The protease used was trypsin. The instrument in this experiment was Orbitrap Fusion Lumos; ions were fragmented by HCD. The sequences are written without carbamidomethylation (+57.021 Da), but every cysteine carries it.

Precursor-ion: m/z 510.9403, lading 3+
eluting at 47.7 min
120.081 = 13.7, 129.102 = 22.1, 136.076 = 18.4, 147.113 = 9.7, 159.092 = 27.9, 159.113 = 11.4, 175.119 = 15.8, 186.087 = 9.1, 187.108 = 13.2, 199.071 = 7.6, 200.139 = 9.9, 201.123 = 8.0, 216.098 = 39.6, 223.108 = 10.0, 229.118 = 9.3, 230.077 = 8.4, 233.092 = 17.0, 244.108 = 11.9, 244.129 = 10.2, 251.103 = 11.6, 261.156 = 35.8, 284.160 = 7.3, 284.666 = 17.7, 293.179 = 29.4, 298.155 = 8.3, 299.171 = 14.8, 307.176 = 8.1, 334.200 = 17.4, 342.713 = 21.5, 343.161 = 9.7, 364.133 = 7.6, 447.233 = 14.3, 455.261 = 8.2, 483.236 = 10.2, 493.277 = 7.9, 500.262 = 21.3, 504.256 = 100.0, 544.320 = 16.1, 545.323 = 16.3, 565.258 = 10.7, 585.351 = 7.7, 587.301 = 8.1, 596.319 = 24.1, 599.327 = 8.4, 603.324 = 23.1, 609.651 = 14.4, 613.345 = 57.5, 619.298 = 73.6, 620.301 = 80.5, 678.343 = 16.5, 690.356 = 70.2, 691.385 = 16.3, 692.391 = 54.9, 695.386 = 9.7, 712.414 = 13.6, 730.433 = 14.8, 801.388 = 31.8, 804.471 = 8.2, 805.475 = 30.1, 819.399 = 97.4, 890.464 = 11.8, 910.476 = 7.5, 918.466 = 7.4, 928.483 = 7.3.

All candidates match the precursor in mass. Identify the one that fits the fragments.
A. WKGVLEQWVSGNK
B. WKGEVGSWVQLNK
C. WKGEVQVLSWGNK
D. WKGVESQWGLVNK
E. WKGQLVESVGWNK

Choice E, WKGQLVESVGWNK.

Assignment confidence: confident
Peak labels:
- 504.26: y4
- 819.40: y7
- 690.36: y6
- 613.35: b5
- 261.16: y2
- 801.39: y7-H2O
- 159.09: immonium W
- 596.32: b5-NH3
- 603.32: y5
- 129.10: y1-H2O
- 500.26: b4
- 299.17: internal GQL
- 447.23: y3
- 712.41: b6
- 187.11: internal SV
- 244.11: internal GW
- 159.11: internal SV-CO
- 483.24: b4-NH3
- 244.13: y2-NH3
- 695.39: b6-NH3
- 147.11: y1
- 229.12: internal VE
- 186.09: internal GQ
- 298.16: b2-NH3
- 307.18: b5²⁺
- 201.12: internal VE-CO
- 585.35: a5
- 910.48: b8-H2O
- 918.47: y8
- 928.48: b8